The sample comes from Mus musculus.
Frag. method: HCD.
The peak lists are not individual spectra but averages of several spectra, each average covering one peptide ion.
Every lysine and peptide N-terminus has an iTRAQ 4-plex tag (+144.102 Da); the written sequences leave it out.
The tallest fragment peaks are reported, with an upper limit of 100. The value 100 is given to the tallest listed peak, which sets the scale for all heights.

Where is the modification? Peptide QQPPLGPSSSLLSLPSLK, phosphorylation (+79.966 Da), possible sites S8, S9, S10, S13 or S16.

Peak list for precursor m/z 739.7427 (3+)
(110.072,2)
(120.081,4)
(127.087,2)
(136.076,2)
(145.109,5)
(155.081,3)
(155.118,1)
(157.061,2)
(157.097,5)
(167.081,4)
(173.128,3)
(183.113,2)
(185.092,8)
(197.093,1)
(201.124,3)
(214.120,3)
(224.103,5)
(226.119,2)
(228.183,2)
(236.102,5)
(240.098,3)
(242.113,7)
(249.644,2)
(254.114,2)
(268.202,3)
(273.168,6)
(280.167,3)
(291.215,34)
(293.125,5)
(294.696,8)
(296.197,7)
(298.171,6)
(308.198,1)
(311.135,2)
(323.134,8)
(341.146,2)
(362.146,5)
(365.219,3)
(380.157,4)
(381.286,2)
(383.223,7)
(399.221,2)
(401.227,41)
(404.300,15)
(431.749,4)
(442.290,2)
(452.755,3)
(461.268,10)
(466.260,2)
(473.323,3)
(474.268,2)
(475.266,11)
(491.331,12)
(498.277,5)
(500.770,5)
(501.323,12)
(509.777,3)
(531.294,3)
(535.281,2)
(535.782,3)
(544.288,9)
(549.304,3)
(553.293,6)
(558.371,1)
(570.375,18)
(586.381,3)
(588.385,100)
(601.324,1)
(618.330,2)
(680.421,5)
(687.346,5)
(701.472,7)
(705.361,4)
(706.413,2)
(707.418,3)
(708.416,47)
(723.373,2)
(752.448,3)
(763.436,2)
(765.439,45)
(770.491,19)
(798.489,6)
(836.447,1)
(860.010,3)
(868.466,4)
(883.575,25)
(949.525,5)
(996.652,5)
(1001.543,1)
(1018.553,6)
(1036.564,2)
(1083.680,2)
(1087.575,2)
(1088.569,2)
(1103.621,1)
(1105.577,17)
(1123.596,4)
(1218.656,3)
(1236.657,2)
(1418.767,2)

y6 at 868.466 and b10 at 1123.596: consistent with S13, not with S10. y4^2 at 294.696, y3 at 491.331 and y4 at 588.385 will fit S13 but will not fit S16. The ions y6 at 868.466, b9 at 1036.564 and b10 at 1123.596 fit S13 and not S9. The position is S13, as in QQPPLGPSSSLLS(+79.97)LPSLK.

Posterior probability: 0.99
Fragment ions:
* 127.087 = internal GP-CO
* 145.109 = whole tag
* 155.081 = internal GP
* 157.097 = internal PS-CO
* 167.081 = internal PS-H2O
* 173.128 = internal SL-CO
* 183.113 = internal SL-H2O
* 185.092 = internal PS
* 201.124 = internal SL
* 224.103 = internal GPS-H2O
* 226.119 = internal QP
* 242.113 = internal GPS
* 273.168 = b1
* 291.215 = y1
* 294.696 = y4^2
* 308.198 = internal PPL
* 365.219 = internal PPLG
* 401.227 = b2
* 404.300 = y2
* 442.290 = y7-H3PO4^2
* 473.323 = y3-H2O
* 491.331 = y3
* 498.277 = b3
* 549.304 = internal PPLGPS
* 570.375 = y4-H2O
* 588.385 = y4
* 680.421 = a5
* 701.472 = y5
* 706.413 = y13-H3PO4^2
* 708.416 = b5
* 765.439 = b6
* 770.491 = y6-H3PO4
* 860.010 = y16-H3PO4^2
* 868.466 = y6
* 883.575 = y7-H3PO4
* 949.525 = b8
* 996.652 = y8-H3PO4
* 1018.553 = b9-H2O
* 1036.564 = b9
* 1105.577 = b10-H2O
* 1123.596 = b10
* 1218.656 = b11-H2O
* 1418.767 = b13-H3PO4